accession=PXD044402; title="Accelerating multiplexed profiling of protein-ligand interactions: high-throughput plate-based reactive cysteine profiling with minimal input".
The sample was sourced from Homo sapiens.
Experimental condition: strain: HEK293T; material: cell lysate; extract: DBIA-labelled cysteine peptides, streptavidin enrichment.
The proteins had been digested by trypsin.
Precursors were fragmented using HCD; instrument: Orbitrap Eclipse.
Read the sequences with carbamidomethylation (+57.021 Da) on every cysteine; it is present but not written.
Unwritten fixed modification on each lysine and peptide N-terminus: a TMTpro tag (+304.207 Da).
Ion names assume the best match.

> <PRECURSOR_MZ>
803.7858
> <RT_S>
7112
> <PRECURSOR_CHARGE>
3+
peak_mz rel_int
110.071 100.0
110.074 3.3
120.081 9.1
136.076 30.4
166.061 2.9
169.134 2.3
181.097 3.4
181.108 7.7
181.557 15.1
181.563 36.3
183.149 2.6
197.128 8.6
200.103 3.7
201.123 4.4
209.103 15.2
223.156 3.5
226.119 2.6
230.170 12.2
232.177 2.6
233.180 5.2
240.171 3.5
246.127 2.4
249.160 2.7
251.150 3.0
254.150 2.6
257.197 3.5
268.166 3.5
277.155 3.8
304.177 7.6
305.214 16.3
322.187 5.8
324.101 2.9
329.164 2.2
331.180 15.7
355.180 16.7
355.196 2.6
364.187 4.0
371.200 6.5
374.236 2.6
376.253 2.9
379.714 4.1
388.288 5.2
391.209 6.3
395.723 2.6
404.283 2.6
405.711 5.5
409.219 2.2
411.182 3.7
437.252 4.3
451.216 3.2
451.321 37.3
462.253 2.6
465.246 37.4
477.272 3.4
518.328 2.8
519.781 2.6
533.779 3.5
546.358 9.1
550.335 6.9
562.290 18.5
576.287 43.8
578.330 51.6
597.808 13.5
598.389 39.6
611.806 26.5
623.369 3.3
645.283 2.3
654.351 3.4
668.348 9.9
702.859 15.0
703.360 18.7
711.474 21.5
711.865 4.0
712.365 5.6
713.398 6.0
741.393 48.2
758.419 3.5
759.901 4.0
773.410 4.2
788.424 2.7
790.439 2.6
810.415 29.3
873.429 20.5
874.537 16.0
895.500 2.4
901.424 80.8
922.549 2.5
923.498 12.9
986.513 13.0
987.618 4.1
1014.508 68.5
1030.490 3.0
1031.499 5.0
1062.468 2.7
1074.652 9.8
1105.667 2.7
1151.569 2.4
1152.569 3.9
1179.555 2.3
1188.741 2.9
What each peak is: immonium H = 110.07; immonium F = 120.08; immonium Y = 136.08; HA-CO internal = 181.11; LS internal = 201.12; HA internal = 209.10; IH-CO internal = 223.16; IY-CO internal = 249.16; IH internal = 251.15; IY internal = 277.16; cleaved tag = 305.21; IHA internal = 322.19; YC internal = 324.10; SLY internal = 364.19; HALS internal = 409.22; CIH internal = 411.18; a1 = 437.25; y1 = 451.32; b1 = 465.25; LSLY internal = 477.27; a2 = 550.34; b6^2 = 576.29; b2 = 578.33; y2 = 598.39; b7^2 = 611.81; b8^2 = 668.35; b9-H2O^2 = 702.86; b9-H2O^2 iso1 = 703.36; y3 = 711.47; b9^2 = 711.87; b9^2 iso1 = 712.37; a3 = 713.40; b3 = 741.39; a4 = 873.43; y4 = 874.54; b4 = 901.42; a5 = 986.51; y5 = 987.62; b5 = 1014.51; y6 = 1074.65; b6 = 1151.57
Possible identities:
  CIYCIHALSLYLFK	99%
Modifications: only the fixed ones
Formula: C101[13C]14H179N21[15N]4O26S2
Theoretical neutral mass: 2408.3246 Da
Backbone bonds with an ion: 13 of 13
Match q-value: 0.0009
From protein: Ras GTPase-activating-like protein IQGAP1 (IQGAP1, P46940)
Location: 148-161